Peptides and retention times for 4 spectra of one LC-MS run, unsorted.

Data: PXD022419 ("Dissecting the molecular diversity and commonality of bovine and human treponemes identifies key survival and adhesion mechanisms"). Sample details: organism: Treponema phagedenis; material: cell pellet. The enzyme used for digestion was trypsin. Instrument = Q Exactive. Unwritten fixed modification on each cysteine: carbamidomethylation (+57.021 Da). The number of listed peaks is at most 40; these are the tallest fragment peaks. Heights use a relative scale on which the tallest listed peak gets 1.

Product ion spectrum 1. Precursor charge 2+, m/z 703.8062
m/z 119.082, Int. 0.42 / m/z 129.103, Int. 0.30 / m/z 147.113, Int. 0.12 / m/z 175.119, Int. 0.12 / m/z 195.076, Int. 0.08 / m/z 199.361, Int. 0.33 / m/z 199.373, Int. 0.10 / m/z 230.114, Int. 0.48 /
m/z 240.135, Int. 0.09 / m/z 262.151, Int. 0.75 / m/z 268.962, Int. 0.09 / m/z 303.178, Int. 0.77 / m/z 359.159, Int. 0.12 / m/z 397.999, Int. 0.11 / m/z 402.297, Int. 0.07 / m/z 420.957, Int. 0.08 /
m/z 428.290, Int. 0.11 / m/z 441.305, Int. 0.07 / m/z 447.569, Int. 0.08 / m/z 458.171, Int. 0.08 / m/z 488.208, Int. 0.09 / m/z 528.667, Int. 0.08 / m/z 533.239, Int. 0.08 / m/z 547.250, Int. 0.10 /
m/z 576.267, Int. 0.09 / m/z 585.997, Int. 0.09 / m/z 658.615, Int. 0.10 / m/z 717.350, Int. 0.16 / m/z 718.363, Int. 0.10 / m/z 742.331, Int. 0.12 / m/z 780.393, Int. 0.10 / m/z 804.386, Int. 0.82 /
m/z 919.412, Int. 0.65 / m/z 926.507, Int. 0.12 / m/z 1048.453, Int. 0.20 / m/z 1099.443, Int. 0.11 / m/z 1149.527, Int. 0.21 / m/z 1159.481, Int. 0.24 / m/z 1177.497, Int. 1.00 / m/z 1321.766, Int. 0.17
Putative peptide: TQEEDSAVEDQR (0.99)
Assigned peaks:
  1177.497 y10
  804.386 y7
  303.178 y2
  919.412 y8
  230.114 b2
  1159.481 y10-H2O
  1048.453 y9
  717.350 y6
  359.159 b3
  175.119 y1
  547.250 y4
Elution time: 20.6 minutes

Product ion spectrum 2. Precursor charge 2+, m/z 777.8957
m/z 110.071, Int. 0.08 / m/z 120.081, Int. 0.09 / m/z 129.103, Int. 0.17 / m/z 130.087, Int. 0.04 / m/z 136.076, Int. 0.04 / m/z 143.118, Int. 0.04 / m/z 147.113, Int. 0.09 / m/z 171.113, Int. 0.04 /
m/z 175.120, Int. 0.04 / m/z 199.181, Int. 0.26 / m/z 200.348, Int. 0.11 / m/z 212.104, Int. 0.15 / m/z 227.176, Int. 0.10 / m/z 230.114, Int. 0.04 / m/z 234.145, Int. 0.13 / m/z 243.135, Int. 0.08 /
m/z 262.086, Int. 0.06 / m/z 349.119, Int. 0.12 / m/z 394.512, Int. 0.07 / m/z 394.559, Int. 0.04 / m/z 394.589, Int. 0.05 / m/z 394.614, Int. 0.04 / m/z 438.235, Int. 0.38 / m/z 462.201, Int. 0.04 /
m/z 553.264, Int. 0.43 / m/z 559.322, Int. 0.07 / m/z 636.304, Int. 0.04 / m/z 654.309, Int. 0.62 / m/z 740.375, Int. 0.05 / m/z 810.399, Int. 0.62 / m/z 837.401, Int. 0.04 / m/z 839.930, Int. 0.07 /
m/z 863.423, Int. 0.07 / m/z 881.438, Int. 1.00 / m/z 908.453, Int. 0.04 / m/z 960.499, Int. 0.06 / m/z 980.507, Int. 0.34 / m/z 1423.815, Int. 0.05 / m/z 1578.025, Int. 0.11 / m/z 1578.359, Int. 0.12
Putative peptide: LLSNM[+15.9949]VAGVTN[+0.9840]GFSK (0.99)
Assigned peaks:
  881.438 y9
  654.309 y6
  810.399 y8
  553.264 y5
  438.235 y4
  980.507 y10
  199.181 a2
  129.103 y1-H2O
  234.145 y2
  349.119 SNM[+15.9949] internal
  227.176 b2
  120.081 imm(F)
  147.113 y1
  863.423 y9-H2O
  262.086 NM[+15.9949] internal
  462.201 LSNM[+15.9949] internal
  130.087 y1-NH3
  143.118 VA-CO internal
  636.304 y6-H2O
  171.113 VA internal
Elution time: 46.2 minutes

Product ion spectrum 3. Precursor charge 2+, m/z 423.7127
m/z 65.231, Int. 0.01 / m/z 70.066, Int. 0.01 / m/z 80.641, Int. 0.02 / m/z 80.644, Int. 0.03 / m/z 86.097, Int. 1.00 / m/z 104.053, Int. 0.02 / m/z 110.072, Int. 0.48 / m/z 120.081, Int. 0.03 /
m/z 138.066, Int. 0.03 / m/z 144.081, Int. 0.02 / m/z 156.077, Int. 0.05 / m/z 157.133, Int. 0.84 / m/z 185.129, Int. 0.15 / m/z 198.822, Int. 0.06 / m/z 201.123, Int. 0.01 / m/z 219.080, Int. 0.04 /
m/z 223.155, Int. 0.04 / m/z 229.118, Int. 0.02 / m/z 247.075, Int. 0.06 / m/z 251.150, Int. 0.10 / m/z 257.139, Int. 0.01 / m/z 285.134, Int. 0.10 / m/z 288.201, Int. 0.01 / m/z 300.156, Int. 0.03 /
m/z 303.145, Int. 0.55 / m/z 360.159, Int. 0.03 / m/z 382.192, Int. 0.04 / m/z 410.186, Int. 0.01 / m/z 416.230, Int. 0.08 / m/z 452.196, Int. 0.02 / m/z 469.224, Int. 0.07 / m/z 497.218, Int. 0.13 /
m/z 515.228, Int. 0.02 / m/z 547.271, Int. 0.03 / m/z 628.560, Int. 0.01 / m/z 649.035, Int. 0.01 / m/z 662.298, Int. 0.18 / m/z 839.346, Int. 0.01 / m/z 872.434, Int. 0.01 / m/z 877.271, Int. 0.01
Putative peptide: ALDMLHF (0.90)
Assigned peaks:
  86.097 imm(L/I)
  157.133 a2
  303.145 y2
  110.072 imm(H)
  662.298 y5
  185.129 b2
  497.218 DMLH internal
  285.134 y2-H2O
  251.150 LH internal
  416.230 y3
  247.075 DM internal
  223.155 LH-CO internal
  219.080 DM-CO internal
  382.192 MLH internal
  547.271 y4
  360.159 LDM internal
  120.081 imm(F)
  300.156 b3
  104.053 imm(M)
  229.118 LD internal
  201.123 LD-CO internal
Elution time: 61.8 minutes

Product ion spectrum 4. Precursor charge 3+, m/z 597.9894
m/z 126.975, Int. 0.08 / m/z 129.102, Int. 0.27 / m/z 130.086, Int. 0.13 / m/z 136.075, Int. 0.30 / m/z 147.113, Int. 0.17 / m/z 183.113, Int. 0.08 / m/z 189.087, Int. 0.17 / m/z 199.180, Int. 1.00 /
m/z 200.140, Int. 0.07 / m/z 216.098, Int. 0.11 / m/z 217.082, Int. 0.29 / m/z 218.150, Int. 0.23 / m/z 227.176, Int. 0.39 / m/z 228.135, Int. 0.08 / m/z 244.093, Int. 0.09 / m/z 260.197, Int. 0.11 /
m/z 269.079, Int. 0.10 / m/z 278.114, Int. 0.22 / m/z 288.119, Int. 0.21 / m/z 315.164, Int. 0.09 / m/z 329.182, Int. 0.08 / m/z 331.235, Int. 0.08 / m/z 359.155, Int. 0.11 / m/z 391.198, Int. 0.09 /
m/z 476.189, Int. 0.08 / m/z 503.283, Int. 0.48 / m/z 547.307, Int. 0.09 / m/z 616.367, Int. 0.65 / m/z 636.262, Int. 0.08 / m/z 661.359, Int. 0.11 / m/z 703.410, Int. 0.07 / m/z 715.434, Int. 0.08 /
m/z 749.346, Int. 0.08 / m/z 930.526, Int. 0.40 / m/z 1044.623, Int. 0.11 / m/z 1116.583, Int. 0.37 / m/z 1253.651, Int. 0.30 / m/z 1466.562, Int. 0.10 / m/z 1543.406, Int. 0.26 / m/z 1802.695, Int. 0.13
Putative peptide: SEAAYNILSQVLGGEIK (0.99)
Assigned peaks:
  199.180 IL-CO internal
  616.367 y6
  503.283 y5
  930.526 y9
  227.176 IL internal
  136.075 imm(Y)
  217.082 b2
  129.102 y1-H2O
  278.114 YN internal
  288.119 b3
  189.087 a2
  147.113 y1
  130.086 y1-NH3
  260.197 y2
  216.098 SQ internal
  359.155 b4
  244.093 GGE internal
  391.198 YNI internal
  315.164 SQV internal
  228.135 NI internal
  749.346 b7
  636.262 b6
  715.434 y7
  329.182 LSQ internal
  200.140 NI-CO internal
Elution time: 77.2 minutes